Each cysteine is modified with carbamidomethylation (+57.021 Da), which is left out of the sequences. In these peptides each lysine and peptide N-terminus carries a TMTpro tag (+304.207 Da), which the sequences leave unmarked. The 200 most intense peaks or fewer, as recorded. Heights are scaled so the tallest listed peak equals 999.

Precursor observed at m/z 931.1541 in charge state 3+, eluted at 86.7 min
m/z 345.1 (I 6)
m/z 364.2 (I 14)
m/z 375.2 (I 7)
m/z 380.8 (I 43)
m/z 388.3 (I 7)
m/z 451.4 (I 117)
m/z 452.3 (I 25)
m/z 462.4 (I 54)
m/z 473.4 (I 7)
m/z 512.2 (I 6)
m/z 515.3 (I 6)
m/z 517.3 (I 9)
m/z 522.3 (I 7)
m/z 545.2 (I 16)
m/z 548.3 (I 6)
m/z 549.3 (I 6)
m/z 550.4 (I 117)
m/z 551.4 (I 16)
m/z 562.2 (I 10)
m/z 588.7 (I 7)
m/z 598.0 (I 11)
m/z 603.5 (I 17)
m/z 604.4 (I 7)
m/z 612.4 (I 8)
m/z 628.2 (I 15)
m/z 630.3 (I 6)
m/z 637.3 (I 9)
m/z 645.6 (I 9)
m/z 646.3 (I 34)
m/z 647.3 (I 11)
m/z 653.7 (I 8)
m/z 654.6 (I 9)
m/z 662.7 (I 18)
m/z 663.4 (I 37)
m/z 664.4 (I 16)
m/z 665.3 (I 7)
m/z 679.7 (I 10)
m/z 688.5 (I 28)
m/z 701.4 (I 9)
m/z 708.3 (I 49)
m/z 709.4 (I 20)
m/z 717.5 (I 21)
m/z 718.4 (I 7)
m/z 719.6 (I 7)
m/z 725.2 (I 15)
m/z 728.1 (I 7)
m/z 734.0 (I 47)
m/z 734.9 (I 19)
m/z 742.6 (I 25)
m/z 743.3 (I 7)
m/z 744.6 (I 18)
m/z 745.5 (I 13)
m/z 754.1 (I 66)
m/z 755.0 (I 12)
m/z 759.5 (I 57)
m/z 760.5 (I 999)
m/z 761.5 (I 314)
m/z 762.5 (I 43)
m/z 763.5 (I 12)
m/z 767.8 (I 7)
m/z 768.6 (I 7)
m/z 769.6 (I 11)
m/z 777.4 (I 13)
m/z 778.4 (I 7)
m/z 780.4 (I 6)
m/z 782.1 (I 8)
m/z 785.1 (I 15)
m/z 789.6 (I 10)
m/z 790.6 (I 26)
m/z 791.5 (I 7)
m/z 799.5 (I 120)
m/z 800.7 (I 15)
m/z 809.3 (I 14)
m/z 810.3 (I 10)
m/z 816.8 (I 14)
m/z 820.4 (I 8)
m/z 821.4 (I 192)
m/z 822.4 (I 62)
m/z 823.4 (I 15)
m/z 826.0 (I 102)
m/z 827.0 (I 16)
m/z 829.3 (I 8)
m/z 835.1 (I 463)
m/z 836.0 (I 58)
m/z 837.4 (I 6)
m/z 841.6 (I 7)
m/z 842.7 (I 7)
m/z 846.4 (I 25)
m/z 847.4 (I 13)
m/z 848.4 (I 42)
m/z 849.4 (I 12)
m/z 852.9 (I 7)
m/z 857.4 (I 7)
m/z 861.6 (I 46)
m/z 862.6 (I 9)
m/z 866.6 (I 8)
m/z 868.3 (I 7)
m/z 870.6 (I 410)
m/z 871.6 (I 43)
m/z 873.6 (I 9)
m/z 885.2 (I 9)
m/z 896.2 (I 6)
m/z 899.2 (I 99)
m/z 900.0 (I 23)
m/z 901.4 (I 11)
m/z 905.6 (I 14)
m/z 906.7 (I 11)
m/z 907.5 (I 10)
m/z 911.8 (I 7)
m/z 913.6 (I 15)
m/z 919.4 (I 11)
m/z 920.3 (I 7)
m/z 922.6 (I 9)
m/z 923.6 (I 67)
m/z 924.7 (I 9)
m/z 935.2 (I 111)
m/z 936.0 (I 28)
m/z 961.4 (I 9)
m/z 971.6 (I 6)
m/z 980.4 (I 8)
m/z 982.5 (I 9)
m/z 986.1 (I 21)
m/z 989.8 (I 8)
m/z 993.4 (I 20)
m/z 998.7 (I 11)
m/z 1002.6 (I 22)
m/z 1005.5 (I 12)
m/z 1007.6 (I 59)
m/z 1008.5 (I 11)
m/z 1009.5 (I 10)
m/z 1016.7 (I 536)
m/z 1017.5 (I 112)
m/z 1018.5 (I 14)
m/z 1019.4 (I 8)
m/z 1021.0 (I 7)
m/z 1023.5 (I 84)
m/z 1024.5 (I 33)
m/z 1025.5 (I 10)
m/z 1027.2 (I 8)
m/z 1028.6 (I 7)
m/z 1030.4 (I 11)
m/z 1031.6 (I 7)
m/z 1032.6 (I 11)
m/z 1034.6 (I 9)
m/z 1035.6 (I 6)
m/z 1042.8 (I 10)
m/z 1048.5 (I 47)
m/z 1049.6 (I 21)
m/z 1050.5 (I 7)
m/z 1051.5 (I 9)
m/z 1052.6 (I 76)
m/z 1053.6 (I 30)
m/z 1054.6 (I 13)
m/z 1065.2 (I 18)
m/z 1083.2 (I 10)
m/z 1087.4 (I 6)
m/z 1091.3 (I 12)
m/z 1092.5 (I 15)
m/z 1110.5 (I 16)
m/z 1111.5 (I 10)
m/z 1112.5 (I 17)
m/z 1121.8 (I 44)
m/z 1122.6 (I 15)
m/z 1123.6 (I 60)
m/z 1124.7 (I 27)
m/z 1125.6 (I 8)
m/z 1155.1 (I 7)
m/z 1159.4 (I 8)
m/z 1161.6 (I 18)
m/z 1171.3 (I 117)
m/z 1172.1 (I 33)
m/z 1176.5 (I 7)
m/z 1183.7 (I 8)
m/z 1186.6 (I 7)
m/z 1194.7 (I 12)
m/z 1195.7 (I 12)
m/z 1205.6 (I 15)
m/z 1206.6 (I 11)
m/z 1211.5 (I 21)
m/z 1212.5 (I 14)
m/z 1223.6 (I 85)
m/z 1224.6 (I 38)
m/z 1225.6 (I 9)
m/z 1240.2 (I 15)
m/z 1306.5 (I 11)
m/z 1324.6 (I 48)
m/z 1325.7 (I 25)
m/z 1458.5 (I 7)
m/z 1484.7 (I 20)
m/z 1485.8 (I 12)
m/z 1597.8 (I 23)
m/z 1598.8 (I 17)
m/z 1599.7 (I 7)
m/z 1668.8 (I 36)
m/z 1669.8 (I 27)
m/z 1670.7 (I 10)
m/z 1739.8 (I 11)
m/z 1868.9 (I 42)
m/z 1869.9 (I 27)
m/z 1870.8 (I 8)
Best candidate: GCDALN[Deamidated]SSLTCLAAEYPIVK
Chance of being right: 95%
Modified residues: deamidation on N6
Molecular formula: C109[13C]14H201N25[15N]4O39S2
Precursor mass error: -0.9 ppm
Bond coverage: 14 of 19
Species: Homo sapiens
Residues whose order the peaks leave open: G1-A4, N6-S7, S8-L9
Annotated peaks:
380.8	y4 2+
451.4	y1
452.3	y1 isotope
462.4	y5 2+
550.4	y2
551.4	y2 isotope
663.4	y3
664.4	y3 isotope
708.3	b4
709.4	b4 isotope
734.0	b11-H2O 2+
760.5	y4
761.5	y4 isotope
799.5	b12 2+
821.4	b5
822.4	b5 isotope
826.0	b13-H2O 2+
835.1	b13 2+
861.6	b14-H2O 2+
870.6	b14 2+
923.6	y5
924.7	y5 isotope
935.2	b15 2+
986.1	y15 2+
1007.6	b16-H2O 2+
1016.7	b16 2+
1023.5	b7
1024.5	b7 isotope
1052.6	y6
1053.6	y6 isotope
1121.8	b18 2+
1123.6	y7
1124.7	y7 isotope
1171.3	b19 2+
1223.6	b9
1224.6	b9 isotope
1324.6	b10
1325.7	b10 isotope
1484.7	b11
1485.8	b11 isotope
1597.8	b12
1598.8	b12 isotope
1668.8	b13
1669.8	b13 isotope
1868.9	b15
1869.9	b15 isotope

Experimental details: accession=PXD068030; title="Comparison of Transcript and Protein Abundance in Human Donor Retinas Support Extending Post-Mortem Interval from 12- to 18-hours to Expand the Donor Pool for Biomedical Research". The sample was obtained from Homo sapiens. Sample details: material: retina (macular punch inferior to fovea); mixed in multiplex: post-mortem interval 12 h and 18 h, 7 donors; fraction: high pH fraction 27% acetonitrile. Enzyme: trypsin. Fragment spectra were generated by CID and measured on Orbitrap Eclipse. MS2 resolution: low (0.5 m/z tolerance).